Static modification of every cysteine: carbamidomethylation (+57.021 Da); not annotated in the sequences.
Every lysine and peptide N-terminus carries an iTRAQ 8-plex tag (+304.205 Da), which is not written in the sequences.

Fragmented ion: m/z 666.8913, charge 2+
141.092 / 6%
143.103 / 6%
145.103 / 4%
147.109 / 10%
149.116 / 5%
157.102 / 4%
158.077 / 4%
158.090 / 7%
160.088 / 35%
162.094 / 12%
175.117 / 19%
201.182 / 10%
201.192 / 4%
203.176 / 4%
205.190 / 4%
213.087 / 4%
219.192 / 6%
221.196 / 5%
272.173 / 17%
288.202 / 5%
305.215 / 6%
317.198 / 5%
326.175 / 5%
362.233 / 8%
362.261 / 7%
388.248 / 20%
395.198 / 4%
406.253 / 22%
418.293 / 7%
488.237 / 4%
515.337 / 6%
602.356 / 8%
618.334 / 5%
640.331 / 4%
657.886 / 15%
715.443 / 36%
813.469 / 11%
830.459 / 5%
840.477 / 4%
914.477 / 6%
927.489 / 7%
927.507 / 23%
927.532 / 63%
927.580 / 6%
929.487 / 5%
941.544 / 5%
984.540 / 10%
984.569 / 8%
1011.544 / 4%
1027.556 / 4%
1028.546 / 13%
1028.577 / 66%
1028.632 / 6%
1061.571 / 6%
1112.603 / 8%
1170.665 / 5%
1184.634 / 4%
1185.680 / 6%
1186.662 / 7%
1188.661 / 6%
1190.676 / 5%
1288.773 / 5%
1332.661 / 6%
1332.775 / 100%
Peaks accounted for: 175.12: y1+; 288.20: y2+; 515.34: y4+; 602.36: y5+; 715.44: y6+; 830.46: y7+; 927.53: y8+; 406.25: b1+; 618.33: b3+; 158.09: y1-NH3+; 1027.56: b7-H2O+; 1028.55: b7-NH3+; 657.89: parent-H2O++
Sequence: TPDLSVQLR (confidence 0.99)
Modifications: only the fixed ones | Formula: C51[13C]7H101N16[15N]O18 | Monoisotopic mass: 1331.7716 Da | Bonds covered: 7 of 8 | From protein: AHNAK nucleoprotein 2 (Ahnak2, A0A7N9VR94) | Precursor neutral mass: 1331.768 Da

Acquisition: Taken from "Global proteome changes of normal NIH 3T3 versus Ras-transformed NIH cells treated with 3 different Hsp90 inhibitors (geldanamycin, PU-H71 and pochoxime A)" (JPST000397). The specimen is from Mus musculus. Recorded for this sample: material: cultured fibroblast cells; time: 24 h treatment; medium: DMEM with 10% fetal bovine serum; mixed in run: normal NIH-3T3 and Ras-transformed NIH-3T3 cells treated with vehicle (DMSO), geldanamycin, PU-H71 or pochoxime A. Proteolysis: trypsin. MS used: TripleTOF 5600.